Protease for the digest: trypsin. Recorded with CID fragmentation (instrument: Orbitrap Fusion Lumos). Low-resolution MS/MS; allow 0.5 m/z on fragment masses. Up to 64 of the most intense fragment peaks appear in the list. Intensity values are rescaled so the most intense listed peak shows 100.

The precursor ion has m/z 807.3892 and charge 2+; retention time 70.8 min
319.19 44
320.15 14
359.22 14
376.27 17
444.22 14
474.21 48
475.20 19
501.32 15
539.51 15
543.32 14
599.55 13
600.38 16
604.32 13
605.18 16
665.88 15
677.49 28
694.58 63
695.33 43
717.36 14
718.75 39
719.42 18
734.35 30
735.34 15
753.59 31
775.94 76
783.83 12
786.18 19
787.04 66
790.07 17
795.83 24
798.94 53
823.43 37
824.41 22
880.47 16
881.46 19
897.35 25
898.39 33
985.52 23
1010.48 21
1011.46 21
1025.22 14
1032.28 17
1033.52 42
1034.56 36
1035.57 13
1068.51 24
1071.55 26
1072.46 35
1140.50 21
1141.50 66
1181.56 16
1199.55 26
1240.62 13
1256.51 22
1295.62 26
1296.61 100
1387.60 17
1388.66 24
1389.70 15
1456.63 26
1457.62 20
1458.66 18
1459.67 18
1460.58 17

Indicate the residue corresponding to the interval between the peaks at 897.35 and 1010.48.
The gap is 113.13, which matches leucine or isoleucine (L/I), residue mass 113.08.

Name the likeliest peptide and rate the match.
#1 [TMT6plex]-EDMEYIGLDSGR, probability 0.99

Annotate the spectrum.
319.19 is y3, 604.32 is y6, 717.36 is y7, 880.47 is y8, 1140.50 is y10, 359.22 is b1, 474.21 is b2, 605.18 is b3, 734.35 is b4, 897.35 is b5, 1010.48 is b6, 1295.62 is b9, 475.20 is b2 13C, 735.34 is b4 13C

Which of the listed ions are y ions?
y3, y6, y7, y8 and y10.

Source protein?
Isoform 4 of CLIP-associating protein 1 (CLASP1, Q7Z460-4), residues 644 to 655.

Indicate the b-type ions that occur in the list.
b1, b2, b3, b4, b5, b6 and b9.

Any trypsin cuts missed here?
No missed cleavages.